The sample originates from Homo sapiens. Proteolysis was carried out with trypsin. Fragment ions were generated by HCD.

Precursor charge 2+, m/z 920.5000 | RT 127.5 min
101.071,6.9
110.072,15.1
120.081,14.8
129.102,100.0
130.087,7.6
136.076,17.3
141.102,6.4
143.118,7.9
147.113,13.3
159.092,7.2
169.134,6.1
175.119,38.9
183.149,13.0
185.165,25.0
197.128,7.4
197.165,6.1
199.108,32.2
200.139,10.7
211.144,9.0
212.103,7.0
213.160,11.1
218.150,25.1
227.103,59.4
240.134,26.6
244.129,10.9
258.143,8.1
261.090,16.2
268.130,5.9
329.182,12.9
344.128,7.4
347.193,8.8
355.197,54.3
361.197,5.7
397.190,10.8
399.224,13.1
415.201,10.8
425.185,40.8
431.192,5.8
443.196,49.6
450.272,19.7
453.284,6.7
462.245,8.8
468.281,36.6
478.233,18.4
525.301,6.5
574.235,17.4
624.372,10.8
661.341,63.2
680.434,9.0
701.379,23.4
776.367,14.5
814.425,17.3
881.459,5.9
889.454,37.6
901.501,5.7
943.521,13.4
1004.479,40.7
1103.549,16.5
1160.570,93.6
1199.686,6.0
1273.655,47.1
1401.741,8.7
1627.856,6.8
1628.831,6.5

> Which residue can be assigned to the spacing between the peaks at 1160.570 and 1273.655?
The gap is 113.085, which matches leucine or isoleucine (L/I), residue mass 113.084.

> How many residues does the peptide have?
It has 16 residues.

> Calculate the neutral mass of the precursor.
Applying (m/z − 1.00728) × 2 yields 1838.985 Da.

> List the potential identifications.
VLPEKLGVDLDAQTWR - very strong

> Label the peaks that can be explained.
175.119 = y1, 361.197 = y2, 462.245 = y3, 661.341 = y5, 776.367 = y6, 889.454 = y7, 1004.479 = y8, 1103.549 = y9, 1160.570 = y10, 1273.655 = y11, 1401.741 = y12, 701.379 = y12²⁺, 1627.856 = y14, 814.425 = y14²⁺, 213.160 = b2, 680.434 = b6, 185.165 = a2, 355.197 = internal PEK, 468.281 = internal LPEK, 525.301 = internal PEKLG, 624.372 = internal PEKLGV, 101.071 = immonium Q, 159.092 = immonium W

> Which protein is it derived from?
Trifunctional purine biosynthetic protein adenosine-3 (GART, P22102), residues 693 to 708.